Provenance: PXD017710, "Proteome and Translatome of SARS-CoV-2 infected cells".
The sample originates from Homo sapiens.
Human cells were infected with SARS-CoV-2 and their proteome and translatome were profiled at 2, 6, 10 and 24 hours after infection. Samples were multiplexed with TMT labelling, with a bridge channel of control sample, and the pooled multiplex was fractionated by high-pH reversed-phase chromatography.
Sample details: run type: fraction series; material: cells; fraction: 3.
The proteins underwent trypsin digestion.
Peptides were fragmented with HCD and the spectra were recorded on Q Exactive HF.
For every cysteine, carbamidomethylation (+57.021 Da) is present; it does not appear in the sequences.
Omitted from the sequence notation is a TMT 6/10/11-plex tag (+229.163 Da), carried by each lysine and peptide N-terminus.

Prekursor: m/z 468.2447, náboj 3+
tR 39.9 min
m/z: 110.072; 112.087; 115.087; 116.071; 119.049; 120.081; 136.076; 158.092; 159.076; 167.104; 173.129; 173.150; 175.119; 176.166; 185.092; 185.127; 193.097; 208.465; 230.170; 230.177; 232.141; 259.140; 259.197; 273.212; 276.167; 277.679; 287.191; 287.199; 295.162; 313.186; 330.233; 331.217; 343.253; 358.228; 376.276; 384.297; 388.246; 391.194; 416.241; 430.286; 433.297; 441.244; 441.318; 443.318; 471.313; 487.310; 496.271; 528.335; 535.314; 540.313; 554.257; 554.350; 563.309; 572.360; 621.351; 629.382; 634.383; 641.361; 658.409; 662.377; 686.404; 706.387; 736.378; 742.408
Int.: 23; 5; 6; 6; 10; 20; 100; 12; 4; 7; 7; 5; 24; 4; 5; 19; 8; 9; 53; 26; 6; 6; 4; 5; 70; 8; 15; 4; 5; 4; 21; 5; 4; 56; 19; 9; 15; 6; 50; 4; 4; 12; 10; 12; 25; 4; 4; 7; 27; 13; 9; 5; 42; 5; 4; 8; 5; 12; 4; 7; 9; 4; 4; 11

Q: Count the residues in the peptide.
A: It has 11 residues.

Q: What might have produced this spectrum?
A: GALTGGYYDTR (prob. 0.99)

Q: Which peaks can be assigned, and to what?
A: 112.087 Imm-R-NH3 | 136.076 Imm-Y | 158.092 y1-NH3 | 159.076 int TG | 175.119 y1 | 185.127 int AL | 230.170 cleaved tag | 259.140 y2-NH3 | 259.197 a1 | 276.167 y2 | 287.191 b1 | 330.233 a2 | 358.228 b2 | 391.194 y3 | 443.318 a3 | 471.313 b3 | 554.257 y4 | 554.350 b4-H2O | 572.360 b4 | 629.382 b5 | 658.409 a6 | 686.404 b6

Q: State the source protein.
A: Structural maintenance of chromosomes protein 3 (SMC3, Q9UQE7), residues 662 to 672.

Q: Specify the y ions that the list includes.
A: y1, y2, y3 and y4.